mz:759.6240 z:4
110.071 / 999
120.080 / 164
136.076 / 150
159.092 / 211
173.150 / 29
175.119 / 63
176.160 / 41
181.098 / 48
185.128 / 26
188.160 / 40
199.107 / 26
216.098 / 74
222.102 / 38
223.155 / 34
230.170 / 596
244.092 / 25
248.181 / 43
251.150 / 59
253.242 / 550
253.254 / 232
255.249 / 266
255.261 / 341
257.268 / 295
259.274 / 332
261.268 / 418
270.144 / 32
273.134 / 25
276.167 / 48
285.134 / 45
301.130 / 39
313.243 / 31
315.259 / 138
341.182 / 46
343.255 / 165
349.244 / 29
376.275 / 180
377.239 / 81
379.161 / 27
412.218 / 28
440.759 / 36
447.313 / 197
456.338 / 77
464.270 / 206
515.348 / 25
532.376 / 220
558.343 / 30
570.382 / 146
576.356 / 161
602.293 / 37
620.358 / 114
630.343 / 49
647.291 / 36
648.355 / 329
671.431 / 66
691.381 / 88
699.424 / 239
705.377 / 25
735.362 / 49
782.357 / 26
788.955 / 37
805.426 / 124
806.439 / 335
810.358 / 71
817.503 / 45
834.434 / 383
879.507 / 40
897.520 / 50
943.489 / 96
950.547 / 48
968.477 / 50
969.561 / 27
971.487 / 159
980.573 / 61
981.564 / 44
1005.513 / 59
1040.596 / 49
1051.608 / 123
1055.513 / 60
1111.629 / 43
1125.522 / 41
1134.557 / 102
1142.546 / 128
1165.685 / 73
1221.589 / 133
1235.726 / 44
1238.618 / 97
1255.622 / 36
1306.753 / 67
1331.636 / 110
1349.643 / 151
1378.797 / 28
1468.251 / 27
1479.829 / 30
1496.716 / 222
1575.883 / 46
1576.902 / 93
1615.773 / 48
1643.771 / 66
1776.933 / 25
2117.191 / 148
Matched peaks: y1 +K[TMT6plex] 376.28; y2 +A 447.31; y3 +E 576.36; y4 +D 691.38; y5 +N 805.43; y6 +Y 968.48; y7 +S 1055.51; y8 +S 1142.55; y9 +L 1255.62; b1 +[TMT6plex]-F 377.24; b2 +S 464.27; b4 +PS 648.36; b5 +W 834.43; b6 +H 971.49; b7 +Y 1134.56; b8 +S 1221.59; b9 +Q 1349.64; b10 +F 1496.72; b11 +F 1643.77; y3-H2O 558.34; y8-NH3 1125.52; y9-NH3 1238.62; b4-H2O 630.34; b8-H2O^2+ 602.29; b9-H2O 1331.64; a1 349.24; a4 620.36; a5 806.44; SQ internal 216.10; HL-CO internal 223.16; HL internal 251.15; HY-CO internal 273.13; FH internal 285.13; HY internal 301.13; YSQ internal 379.16; immonium H 110.07; immonium F 120.08; immonium Y 136.08; immonium W 159.09; whole tag 230.17
Match: [TMT6plex]-FSPSWHYSQFFHLSSYNDEAK[TMT6plex] (prob. 99%)
Molecular formula: C137[13C]8H197N31[15N]2O39
Explained intensity: 52%
Backbone bonds with an ion: 19 of 20
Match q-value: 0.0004
Precursor neutral mass: 3034.467 Da
Order not shown by the fragments: P3-S4

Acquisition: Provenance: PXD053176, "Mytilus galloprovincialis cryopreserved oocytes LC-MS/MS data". The sample analysed here came from Mytilus galloprovincialis. The study tests how two cryoprotectants, dimethyl sulfoxide and ethylene glycol, affect Mediterranean mussel oocytes, either alone with flash freezing or followed by monitored slow freezing, against seawater controls. Oocytes from four females were split into five treatments. The 20 samples were TMT-labelled and pooled, so each run holds a mix of conditions. Sample conditions: material: oocytes; multiplexed conditions: seawater control, DMSO 1.5 M, ethylene glycol 1.5 M, each cryoprotectant with flash freezing or monitored slow freezing; fraction: 8. The proteins underwent trypsin digestion. The mass spectrometer was LTQ Orbitrap Elite.